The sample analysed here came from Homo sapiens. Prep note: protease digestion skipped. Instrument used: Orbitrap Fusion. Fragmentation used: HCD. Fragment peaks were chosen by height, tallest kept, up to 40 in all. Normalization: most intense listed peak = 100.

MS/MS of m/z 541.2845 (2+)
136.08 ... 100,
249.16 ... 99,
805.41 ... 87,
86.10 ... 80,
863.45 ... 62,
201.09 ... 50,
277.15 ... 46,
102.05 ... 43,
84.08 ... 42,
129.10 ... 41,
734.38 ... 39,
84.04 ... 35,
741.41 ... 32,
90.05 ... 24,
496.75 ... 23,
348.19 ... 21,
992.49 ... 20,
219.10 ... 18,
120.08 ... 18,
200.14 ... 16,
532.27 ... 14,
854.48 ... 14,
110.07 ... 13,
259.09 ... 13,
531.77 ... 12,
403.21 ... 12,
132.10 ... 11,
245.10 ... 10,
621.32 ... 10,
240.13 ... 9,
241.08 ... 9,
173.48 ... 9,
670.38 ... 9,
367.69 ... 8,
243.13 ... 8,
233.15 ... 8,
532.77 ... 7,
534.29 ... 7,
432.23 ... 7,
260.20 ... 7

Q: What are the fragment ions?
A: y1 +L at 132.10; y2 +K at 260.20; y6 at 734.38; y6^2 at 367.69; y7 +A at 805.41; y7^2 at 403.21; b2 +YI at 277.15; b3 +A at 348.19; y6-CH4SO at 670.38; a2 at 249.16; precursor-H2O^2 at 532.27; precursor-NH3^2 at 532.77; int. PM(+15.99) at 245.10; immonium E-H2O at 84.04; immonium K-NH3 at 84.08; immonium L/I at 86.10; immonium E at 102.05; immonium Y at 136.08

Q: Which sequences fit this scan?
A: YIAPM(+15.99)TEKL
Confidence: 0.98

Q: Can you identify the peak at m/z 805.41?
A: For m/z 805.41, the assignment is y7: the last 7 residues (APMTEKL), charge 1+.

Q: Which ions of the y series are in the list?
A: y1, y2, y6 and y7.

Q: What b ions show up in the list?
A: b2 and b3.